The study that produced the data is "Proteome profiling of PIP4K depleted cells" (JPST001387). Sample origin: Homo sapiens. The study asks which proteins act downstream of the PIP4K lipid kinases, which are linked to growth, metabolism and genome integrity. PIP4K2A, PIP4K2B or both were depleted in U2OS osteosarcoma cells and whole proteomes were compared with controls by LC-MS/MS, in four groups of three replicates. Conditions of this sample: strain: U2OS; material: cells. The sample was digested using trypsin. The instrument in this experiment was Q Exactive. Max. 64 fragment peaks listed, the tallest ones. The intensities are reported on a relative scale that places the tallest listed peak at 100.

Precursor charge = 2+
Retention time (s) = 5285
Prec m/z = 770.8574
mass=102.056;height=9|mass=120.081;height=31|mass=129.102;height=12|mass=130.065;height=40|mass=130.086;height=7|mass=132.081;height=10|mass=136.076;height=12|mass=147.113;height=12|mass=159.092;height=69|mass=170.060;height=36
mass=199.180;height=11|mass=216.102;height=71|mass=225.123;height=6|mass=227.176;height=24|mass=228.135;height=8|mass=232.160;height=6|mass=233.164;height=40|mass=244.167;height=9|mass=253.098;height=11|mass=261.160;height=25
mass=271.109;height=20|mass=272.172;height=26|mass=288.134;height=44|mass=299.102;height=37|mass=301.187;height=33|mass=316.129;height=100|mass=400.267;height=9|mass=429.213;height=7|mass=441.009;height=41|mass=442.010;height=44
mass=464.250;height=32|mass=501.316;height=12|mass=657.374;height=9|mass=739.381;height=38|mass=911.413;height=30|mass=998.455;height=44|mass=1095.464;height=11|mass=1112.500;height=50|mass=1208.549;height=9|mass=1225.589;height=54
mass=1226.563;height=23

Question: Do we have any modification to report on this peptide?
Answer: No modification to report.

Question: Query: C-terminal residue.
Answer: That is lysine (K).

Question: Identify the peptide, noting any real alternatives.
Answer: WELNSGDGAFYGPK 99%

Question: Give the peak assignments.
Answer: [(316.129, "b2+"), (159.092, "immonium W"), (1225.589, "y12+"), (1112.500, "y11+"), (288.134, "a2+"), (998.455, "y10+"), (739.381, "y7+"), (301.187, "y3+"), (464.250, "y4+"), (120.081, "immonium F"), (911.413, "y9+"), (147.113, "y1+"), (136.076, "immonium Y"), (129.102, "y1-H2O+"), (1095.464, "y11-NH3+"), (244.167, "y2+"), (102.056, "immonium E"), (1208.549, "y12-NH3+"), (228.135, "LN internal"), (429.213, "b3+"), (130.086, "y1-NH3+")]

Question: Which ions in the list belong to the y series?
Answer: y1, y2, y3, y4, y7, y9, y10, y11 and y12.

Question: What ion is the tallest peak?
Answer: At m/z 316.129: b2+, corresponding to the first 2 residues (WE), charge 1+.